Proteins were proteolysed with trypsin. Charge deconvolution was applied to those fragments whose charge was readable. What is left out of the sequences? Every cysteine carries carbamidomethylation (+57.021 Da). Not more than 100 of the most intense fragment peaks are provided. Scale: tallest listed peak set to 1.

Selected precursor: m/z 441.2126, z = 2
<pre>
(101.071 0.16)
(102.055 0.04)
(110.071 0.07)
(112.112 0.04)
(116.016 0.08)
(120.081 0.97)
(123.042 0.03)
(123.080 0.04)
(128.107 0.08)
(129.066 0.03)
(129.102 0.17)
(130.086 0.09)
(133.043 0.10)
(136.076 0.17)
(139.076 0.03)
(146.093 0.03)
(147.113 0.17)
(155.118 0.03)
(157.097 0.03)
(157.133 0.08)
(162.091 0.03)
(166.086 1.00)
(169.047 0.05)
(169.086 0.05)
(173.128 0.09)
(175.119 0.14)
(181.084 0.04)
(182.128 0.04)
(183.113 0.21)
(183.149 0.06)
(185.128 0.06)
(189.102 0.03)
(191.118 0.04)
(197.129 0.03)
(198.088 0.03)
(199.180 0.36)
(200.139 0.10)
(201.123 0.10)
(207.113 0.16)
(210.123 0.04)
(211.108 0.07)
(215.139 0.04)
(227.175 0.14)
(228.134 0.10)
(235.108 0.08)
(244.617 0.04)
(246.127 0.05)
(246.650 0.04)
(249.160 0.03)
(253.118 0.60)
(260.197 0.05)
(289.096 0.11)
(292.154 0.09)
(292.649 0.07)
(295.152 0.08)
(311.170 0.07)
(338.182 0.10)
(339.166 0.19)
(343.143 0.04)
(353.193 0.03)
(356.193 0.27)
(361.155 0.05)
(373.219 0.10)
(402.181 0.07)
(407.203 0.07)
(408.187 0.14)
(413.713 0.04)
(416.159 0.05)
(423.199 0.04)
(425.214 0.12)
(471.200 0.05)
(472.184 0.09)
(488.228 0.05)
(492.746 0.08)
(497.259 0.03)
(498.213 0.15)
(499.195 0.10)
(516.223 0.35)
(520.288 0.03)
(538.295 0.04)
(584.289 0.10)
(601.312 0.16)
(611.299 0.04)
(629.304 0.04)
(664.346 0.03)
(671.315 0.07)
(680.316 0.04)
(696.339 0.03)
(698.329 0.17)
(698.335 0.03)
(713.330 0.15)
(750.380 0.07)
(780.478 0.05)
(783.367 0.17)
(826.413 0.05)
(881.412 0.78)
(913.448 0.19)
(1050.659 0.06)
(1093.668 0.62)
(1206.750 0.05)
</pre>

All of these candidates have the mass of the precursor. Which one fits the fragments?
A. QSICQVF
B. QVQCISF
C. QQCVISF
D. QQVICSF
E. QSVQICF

Select B (QVQCISF). How many b and y ions match? 1 for A, 6 for B, 4 for C, 4 for D and 1 for E.

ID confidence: high
Peak labels: 166.09 y1 | 120.08 imm. F | 881.41 parent | 253.12 y2 | 516.22 b4 | 356.19 b3 | 339.17 b3-NH3 | 698.33 b6-H2O | 101.07 a1 | 601.31 a5 | 498.21 b4-H2O | 133.04 imm. C(cam) | 338.18 b3-H2O | 499.20 b4-NH3 | 228.13 b2 | 200.14 a2 | 235.11 y2-H2O | 402.18 int QCI | 211.11 b2-NH3 | 361.16 int CIS | 488.23 a4 | 629.30 b5 | 343.14 int CIS-H2O | 611.30 b5-H2O | 210.12 b2-H2O